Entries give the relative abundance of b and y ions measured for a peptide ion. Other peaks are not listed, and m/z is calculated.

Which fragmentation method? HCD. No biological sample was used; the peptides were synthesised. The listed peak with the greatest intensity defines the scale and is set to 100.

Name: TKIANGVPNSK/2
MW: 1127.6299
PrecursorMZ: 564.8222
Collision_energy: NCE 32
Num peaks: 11
147.113 30 y1
230.150 46 b2
234.145 12 y2
343.234 27 b3
414.271 8 b4
445.241 100 y4
514.298 11 y10++
601.330 17 y6
715.373 19 y7
786.410 53 y8
899.495 58 y9

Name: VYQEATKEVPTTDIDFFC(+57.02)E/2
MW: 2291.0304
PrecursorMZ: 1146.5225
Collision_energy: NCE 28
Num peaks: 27
148.060 1 y1
263.139 7 b2
308.091 100 y2
391.198 12 b3
455.159 31 y3
520.240 11 b4
591.277 12 b5
602.228 5 y4
692.325 10 b6
717.255 2 y5
731.857 4 b13++
788.399 2 b14++
820.420 6 b7
830.339 3 y6
845.912 2 b15++
851.387 2 y14++
949.463 40 b8
1048.531 81 b9
1145.584 2 b10
1244.514 24 y10
1347.679 2 b12
1462.706 5 b13
1575.790 3 b14
1600.720 1 y13
1690.817 4 b15
1701.768 1 y14
1837.885 2 b16

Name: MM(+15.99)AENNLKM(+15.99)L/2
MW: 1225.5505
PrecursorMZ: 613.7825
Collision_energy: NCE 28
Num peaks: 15
132.102 2 y1
279.083 47 b2
279.137 47 y2
350.120 22 b3
407.232 36 y3
479.163 8 b4
520.316 11 y4
593.206 4 b5
634.359 8 y5
707.249 9 b6
748.402 20 y6
820.333 26 b7
877.445 20 y7
948.482 100 y8
1095.517 13 y9

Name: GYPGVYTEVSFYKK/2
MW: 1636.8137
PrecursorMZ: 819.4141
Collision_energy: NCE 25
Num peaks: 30
147.113 1 y1
221.092 1 b2
275.208 1 y2
318.145 1 b3
375.166 1 b4
438.271 1 y3
474.235 4 b5
582.800 1 y9++
585.340 1 y4
632.335 1 y10++
637.298 1 b6
660.845 1 y11++
672.372 2 y5
709.372 100 y12++
738.346 1 b7
746.361 1 b13++
771.440 2 y6
790.903 1 y13++
867.388 1 b8
900.483 2 y7
966.457 1 b9
1001.530 4 y8
1053.489 1 b10
1164.594 9 y9
1200.557 1 b11
1263.662 1 y10
1320.683 2 y11
1363.620 1 b12
1417.736 3 y12
1491.715 1 b13

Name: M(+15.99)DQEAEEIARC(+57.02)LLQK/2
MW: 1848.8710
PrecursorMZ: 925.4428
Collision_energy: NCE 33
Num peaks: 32
147.113 39 y1
263.070 37 b2
275.171 63 y2
388.255 43 y3
391.128 64 b3
501.340 8 y4
520.171 43 b4
591.208 22 b5
595.261 9 b10++
665.861 22 y11++
675.277 41 b11++
720.250 14 b6
730.382 9 y12++
731.819 18 b12++
788.361 5 b13++
794.412 100 y13++
817.471 38 y6
849.293 11 b7
851.925 22 y14++
888.508 69 y7
962.377 7 b8
1001.592 52 y8
1130.635 56 y9
1189.515 11 b10
1259.678 59 y10
1330.715 87 y11
1349.546 5 b11
1459.757 47 y12
1462.630 26 b12
1575.714 43 b13
1587.816 8 y13
1703.773 11 b14

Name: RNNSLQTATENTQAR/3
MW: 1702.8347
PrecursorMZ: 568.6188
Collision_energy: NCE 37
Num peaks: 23
175.119 21 y1
236.617 9 b4++
246.156 12 y2
271.151 4 b2
293.159 3 b5++
357.188 10 b6++
374.215 13 y3
385.194 18 b3
407.712 6 b7++
472.226 81 b4
475.262 23 y4
585.310 100 b5
589.305 70 y5
713.369 52 b6
718.348 44 y6
814.417 15 b7
819.396 95 y7
885.454 10 b8
890.433 30 y8
986.501 3 b9
991.480 29 y9
1115.544 2 b10
1119.539 5 y10